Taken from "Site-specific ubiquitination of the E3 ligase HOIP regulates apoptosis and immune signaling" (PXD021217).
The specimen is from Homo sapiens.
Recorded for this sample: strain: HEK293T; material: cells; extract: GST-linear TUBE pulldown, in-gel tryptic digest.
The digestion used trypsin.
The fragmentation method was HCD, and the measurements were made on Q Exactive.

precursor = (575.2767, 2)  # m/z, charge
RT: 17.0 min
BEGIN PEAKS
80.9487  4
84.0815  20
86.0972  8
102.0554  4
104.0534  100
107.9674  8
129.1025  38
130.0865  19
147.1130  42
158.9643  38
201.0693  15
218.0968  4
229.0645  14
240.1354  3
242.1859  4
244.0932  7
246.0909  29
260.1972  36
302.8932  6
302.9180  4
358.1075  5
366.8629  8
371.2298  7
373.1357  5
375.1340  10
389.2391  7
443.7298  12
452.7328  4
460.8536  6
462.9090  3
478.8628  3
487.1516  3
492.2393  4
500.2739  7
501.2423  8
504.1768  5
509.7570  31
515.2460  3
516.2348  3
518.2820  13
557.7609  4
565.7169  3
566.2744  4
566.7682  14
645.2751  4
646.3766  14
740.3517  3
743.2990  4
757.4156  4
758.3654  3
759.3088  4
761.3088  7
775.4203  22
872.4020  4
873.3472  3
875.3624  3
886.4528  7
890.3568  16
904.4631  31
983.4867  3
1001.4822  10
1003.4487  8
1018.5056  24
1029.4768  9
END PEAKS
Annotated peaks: 84.0815 is immonium K-17, 86.0972 is immonium L/I, 102.0554 is immonium E, 104.0534 is immonium M, 129.1025 is y1-18, 130.0865 is y1-17, 147.1130 is y1, 218.0968 is a2, 229.0645 is b2-17, 242.1859 is y2-18, 244.0932 is int. NE, 246.0909 is b2, 260.1972 is y2, 358.1075 is b3-17, 371.2298 is y3-18, 373.1357 is int. NEE, 375.1340 is b3, 389.2391 is y3, 443.7298 is y7-18^2, 452.7328 is y7^2, 487.1516 is b4-17, 500.2739 is y4-18, 501.2423 is y8-17^2, 504.1768 is b4, 509.7570 is y8^2, 518.2820 is y4, 566.2744 is prec-18^2, 566.7682 is prec-17^2, 646.3766 is y5, 743.2990 is b6-18, 757.4156 is y6-18, 761.3088 is b6, 775.4203 is y6, 886.4528 is y7-18, 890.3568 is b7, 904.4631 is y7, 1001.4822 is y8-17, 1003.4487 is b8, 1018.5056 is y8
Match: MNEEKEELK (0.99)
Modifications: none
Monoisotopic mass: 1148.5383 Da
Intensity explained: 80%
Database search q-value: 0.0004
Organism: Homo sapiens